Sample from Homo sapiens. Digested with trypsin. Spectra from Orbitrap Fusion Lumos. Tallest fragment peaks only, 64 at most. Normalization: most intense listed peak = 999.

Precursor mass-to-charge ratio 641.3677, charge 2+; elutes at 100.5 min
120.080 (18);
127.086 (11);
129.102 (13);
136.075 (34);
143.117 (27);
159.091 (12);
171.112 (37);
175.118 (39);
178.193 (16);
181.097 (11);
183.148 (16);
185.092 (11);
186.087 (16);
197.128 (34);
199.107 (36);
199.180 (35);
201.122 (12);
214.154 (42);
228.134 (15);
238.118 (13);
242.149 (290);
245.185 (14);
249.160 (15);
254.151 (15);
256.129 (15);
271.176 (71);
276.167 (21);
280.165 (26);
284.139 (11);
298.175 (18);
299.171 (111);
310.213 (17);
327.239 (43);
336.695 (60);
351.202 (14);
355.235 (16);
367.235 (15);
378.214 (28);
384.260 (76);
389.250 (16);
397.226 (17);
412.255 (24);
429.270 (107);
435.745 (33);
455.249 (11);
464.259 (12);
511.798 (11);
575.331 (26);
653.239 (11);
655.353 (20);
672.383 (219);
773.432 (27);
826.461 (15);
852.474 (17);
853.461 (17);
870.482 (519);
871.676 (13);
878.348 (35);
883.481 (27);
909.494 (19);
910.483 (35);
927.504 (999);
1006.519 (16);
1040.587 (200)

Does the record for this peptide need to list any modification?
No, none.

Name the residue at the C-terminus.
R = arginine.

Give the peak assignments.
175.118  y1
276.167  y2
389.250  y3
575.331  y4
672.383  y5
773.432  y6
870.482  y7
435.745  y7^2
927.504  y8
464.259  y8^2
1040.587  y9
242.149  b3
355.235  b4
412.255  b5
655.353  y5-NH3
378.214  y6-H2O^2
852.474  y7-H2O
853.461  y7-NH3
909.494  y8-H2O
910.483  y8-NH3
455.249  y8-H2O^2
511.798  y9-H2O^2
214.154  a3
327.239  a4
384.260  a5
143.117  int. GI-CO
171.112  int. GI
181.097  int. PT-H2O
199.107  int. PT
238.118  int. GPT-H2O
256.129  int. GPT
284.139  int. PW
397.226  int. PWL
159.091  W immonium

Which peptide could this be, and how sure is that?
AGIIGPTPWLTR (0.99)

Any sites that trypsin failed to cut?
There are none.